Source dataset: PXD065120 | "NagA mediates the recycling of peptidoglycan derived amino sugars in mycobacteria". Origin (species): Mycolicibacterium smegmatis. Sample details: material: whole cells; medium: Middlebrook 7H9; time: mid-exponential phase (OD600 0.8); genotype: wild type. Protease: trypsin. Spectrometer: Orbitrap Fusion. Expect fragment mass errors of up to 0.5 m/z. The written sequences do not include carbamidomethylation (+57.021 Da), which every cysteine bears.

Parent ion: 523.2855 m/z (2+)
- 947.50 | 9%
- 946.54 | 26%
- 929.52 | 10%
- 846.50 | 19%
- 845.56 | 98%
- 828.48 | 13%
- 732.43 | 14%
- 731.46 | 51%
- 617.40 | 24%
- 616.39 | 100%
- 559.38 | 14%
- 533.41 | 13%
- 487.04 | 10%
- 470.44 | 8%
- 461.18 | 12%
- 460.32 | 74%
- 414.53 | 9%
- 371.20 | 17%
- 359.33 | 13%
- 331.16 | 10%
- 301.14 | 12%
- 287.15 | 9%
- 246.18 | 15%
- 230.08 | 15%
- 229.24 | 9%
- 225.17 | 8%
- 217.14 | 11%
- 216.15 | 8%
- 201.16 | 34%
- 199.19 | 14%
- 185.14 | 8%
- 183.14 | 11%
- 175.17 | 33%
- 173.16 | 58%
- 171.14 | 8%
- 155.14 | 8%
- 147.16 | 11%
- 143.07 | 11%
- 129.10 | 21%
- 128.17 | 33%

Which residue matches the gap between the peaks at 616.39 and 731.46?
The interval measures 115.07 and matches aspartate (D), residue mass 115.03.

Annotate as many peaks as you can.
y(1) +R (175.17), y(2) +A (246.18), y(3) +I (359.33), y(4) +T (460.32), y(5) +V (559.38), y(6) +G (616.39), y(7) +D (731.46), y(8) +N (845.56), y(9) +T (946.54), b(2) +VT (201.16), y(2)-17 (229.24), y(8)-17 (828.48), y(9)-17 (929.52), b(2)-18 (183.14), a(2) (173.16), a(3) (287.15), y(4) isotope (461.18), y(6) isotope (617.40), y(7) isotope (732.43), y(8) isotope (846.50), y(9) isotope (947.50)

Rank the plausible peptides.
VTNDGVTIAR (confidence 99%)

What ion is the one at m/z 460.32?
That peak, m/z 460.32, is y(4): the last 4 residues (TIAR), charge 1+.

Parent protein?
Chaperonin GroEL 1 (groEL1, A0QSS4), residues 48 to 57.

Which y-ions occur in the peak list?
y1, y2, y3, y4, y5, y6, y7, y8 and y9.

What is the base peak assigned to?
The signal at m/z 616.39 corresponds to y(6), namely the last 6 residues (GVTIAR), charge 1+.